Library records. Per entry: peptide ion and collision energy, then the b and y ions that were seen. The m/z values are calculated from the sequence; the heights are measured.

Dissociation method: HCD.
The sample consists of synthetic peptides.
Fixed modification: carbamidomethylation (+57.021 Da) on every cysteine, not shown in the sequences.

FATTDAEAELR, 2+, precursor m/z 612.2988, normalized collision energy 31
175.119 11 [y1]
219.113 99 [b2]
288.203 33 [y2]
320.160 19 [b3]
417.246 11 [y3]
452.722 7 [y8++]
488.283 36 [y4]
503.246 5 [y9++]
536.235 3 [b5]
617.325 40 [y5]
688.362 66 [y6]
803.389 91 [y7]
904.437 77 [y8]
1005.485 100 [y9]
1076.522 25 [y10]

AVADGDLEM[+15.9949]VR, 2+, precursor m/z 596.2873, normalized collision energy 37
171.113 100 [b2]
175.119 20 [y1]
242.150 8 [b3]
274.187 9 [y2]
332.178 2 [y5++]
357.177 2 [b4]
421.223 13 [y3]
550.265 22 [y4]
663.349 25 [y5]
778.376 7 [y6]
835.398 26 [y7]
950.425 18 [y8]
1021.462 27 [y9]

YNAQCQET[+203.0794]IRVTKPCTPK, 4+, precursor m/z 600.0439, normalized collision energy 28
147.113 4 [y1]
244.166 17 [y2]
278.114 100 [b2]
301.652 2 [y5++]
349.151 42 [b3]
477.209 11 [b4]
543.808 9 [y9++]
602.297 29 [y5]
640.989 4 [y14+++]
683.675 4 [y15+++]
730.392 3 [y6]
831.439 3 [y7]
960.979 20 [y14++]

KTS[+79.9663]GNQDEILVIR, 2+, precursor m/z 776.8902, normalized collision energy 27
175.119 37 [y1]
230.150 37 [b2]
288.203 33 [y2]
387.271 26 [y3]
397.148 26 [b3]
500.355 39 [y4]
568.213 13 [b5]
613.440 22 [y5]
696.271 11 [b6]
712.843 14 [y12++]
742.482 47 [y6]
811.298 26 [b7]
857.509 29 [y7]
940.341 9 [b8]
985.568 22 [y8]
1053.425 19 [b9]
1099.611 12 [y9]
1156.632 100 [y10]
1166.509 13 [b10]
1265.577 17 [b11]
1323.630 26 [y11]
1378.661 14 [b12]
1424.678 12 [y12]

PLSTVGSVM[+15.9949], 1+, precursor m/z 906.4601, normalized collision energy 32
166.053 81 [y1]
211.144 72 [b2]
265.122 50 [y2]
298.176 97 [b3]
352.154 16 [y3]
399.224 100 [b4]
409.175 36 [y4]
498.292 57 [b5]
508.244 34 [y5]
555.314 12 [b6]
609.291 16 [y6]
642.346 26 [b7]
696.323 10 [y7]
741.414 17 [b8]
809.407 5 [y8]

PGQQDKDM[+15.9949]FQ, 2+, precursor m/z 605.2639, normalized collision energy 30
147.076 100 [y1]
155.081 11 [b2]
283.140 27 [b3]
294.145 27 [y2]
411.199 14 [b4]
458.695 14 [b8++]
526.226 18 [b5]
532.229 11 [b9++]
654.321 7 [b6]
684.302 9 [y5]
769.348 12 [b7]
799.329 8 [y6]
916.383 13 [b8]
927.388 8 [y7]
1063.451 11 [b9]
1112.468 13 [y9]

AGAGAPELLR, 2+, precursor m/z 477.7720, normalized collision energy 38
129.066 29 [b2]
175.119 19 [y1]
200.103 10 [b3]
257.124 18 [b4]
288.203 4 [y2]
314.195 29 [y5++]
328.162 3 [b5]
401.287 18 [y3]
530.330 12 [y4]
627.382 100 [y5]
698.420 10 [y6]
755.441 37 [y7]
826.478 7 [y8]
883.500 6 [y9]

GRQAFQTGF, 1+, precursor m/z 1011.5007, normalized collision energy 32
214.130 100 [b2]
324.155 50 [y3]
342.188 69 [b3]
452.214 81 [y4]
560.294 62 [b5]
688.353 44 [b6]
846.422 44 [b8]
954.479 38 [y8]

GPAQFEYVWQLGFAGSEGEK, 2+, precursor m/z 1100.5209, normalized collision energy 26
147.113 2 [y1]
155.081 6 [b2]
226.119 8 [b3]
333.177 12 [y3]
354.177 23 [b4]
462.219 5 [y4]
501.246 11 [b5]
549.251 6 [y5]
606.273 22 [y6]
630.288 16 [b6]
677.310 22 [y7]
793.352 17 [b7]
824.378 15 [y8]
881.400 69 [y9]
892.420 35 [b8]
987.965 2 [y17++]
994.484 50 [y10]
1072.010 3 [y19++]
1078.499 13 [b9]
1122.543 36 [y11]
1206.558 11 [b10]
1308.622 100 [y12]
1319.642 15 [b11]
1376.663 2 [b12]
1407.690 41 [y13]
1523.732 5 [b13]
1570.754 35 [y14]
1594.769 6 [b14]
1699.796 24 [y15]
1846.865 18 [y16]

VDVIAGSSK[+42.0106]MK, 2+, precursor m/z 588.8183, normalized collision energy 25
147.113 3 [y1]
215.103 14 [b2]
278.153 2 [y2]
314.171 55 [b3]
427.255 13 [b4]
432.236 4 [y8++]
448.259 2 [y3]
481.771 6 [y9++]
498.292 11 [b5]
535.291 5 [y4]
555.314 1 [b6]
622.323 8 [y5]
679.344 71 [y6]
750.381 100 [y7]
863.466 42 [y8]
962.534 10 [y9]
1077.561 5 [y10]

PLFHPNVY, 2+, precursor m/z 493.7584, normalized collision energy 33
182.081 35 [y1]
211.144 19 [b2]
281.150 9 [y2]
296.666 3 [b5++]
353.687 100 [b6++]
358.213 9 [b3]
395.193 2 [y3]
403.221 10 [b7++]
492.245 32 [y4]
495.271 43 [b4]
592.324 2 [b5]
629.304 3 [y5]
706.367 26 [b6]
776.373 7 [y6]
805.436 12 [b7]
889.457 11 [y7]

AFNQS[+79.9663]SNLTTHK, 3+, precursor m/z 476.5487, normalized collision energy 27
147.113 42 [y1]
219.113 59 [b2]
284.172 24 [y2]
333.156 8 [b3]
385.219 33 [y3]
461.214 24 [b4]
484.216 10 [y8++]
486.267 90 [y4]
599.351 24 [y5]
605.267 100 [y10++]
678.801 26 [y11++]
713.394 13 [y6]
800.426 35 [y7]
967.424 24 [y8]

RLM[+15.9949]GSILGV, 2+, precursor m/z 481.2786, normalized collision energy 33
118.086 32 [y1]
175.108 70 [y2]
270.192 1 [b2]
281.144 5 [b5++]
288.192 8 [y3]
417.228 3 [b3]
474.249 2 [b4]
561.281 23 [b5]
674.365 100 [b6]
787.449 49 [b7]
844.471 27 [b8]